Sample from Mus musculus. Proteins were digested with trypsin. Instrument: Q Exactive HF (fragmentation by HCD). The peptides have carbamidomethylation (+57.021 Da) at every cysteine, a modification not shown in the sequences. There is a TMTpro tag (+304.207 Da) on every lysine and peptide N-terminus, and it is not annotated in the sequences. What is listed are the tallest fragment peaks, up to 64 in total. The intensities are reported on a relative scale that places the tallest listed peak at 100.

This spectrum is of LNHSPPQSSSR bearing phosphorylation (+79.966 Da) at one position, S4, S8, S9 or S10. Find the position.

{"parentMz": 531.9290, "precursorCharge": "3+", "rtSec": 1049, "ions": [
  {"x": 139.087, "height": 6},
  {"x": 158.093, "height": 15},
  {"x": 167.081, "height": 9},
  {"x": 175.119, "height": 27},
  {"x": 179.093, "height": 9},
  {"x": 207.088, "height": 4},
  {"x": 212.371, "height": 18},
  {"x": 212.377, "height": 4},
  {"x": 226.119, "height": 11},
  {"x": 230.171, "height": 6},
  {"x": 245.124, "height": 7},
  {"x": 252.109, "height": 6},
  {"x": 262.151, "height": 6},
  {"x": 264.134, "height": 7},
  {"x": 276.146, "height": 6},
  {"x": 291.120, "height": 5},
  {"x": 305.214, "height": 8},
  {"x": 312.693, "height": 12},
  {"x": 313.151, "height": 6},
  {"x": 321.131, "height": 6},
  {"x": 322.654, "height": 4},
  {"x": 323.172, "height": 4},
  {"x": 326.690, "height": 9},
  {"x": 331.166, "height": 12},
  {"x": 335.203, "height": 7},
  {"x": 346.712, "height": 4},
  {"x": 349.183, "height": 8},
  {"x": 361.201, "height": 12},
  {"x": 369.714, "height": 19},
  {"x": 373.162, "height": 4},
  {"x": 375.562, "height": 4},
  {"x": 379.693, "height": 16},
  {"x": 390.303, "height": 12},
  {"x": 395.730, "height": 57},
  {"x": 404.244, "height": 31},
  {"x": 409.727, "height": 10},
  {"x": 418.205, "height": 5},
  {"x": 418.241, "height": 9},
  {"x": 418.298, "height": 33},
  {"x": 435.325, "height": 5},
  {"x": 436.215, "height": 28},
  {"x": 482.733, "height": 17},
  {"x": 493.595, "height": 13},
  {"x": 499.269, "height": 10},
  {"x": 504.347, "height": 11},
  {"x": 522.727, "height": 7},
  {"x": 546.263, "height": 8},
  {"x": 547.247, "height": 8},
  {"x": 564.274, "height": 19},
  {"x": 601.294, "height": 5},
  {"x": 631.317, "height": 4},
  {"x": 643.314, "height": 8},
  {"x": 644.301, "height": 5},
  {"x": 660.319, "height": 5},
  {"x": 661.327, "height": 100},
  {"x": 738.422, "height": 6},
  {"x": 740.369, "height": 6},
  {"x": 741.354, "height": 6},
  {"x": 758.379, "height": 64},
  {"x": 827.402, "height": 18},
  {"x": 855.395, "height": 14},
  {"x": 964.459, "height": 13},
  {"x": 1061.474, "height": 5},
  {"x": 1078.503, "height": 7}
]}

Result: site S4, LNHS(+79.97)PPQSSSR. S4 fits y4 at 436.215, y6 at 661.327 and y7 at 758.379; the alternative, S8, fails to. Putting the modification on S4 matches y4 at 436.215, y6 at 661.327 and y7 at 758.379; putting it on S9 does not. The fragment evidence, y4 at 436.215, y6 at 661.327 and y7 at 758.379, agrees with S4 but not with S10.

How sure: confident
Fragment annotation:
y1-17	158.093
y1	175.119
PQ internal	226.119
y2-17	245.124
NH internal	252.109
y2	262.151
intact tag	305.214
PQS internal	313.151
y6-17^2	322.654
PPQ internal	323.172
b3-17^2	326.690
y6^2	331.166
b3^2	335.203
y3	349.183
b4-98^2	369.714
y7^2	379.693
a1	390.303
y4-18	418.205
b5-98^2	418.241
b1	418.298
y4	436.215
y9-98^2	482.733
prec-98^3	499.269
a2	504.347
y5-18	546.263
y5-17	547.247
y5	564.274
y6-18	643.314
y6-17	644.301
y6	661.327
b4-98	738.422
y7-18	740.369
y7-17	741.354
y7	758.379
y8-98	827.402
y9-98	964.459
y10-98	1078.503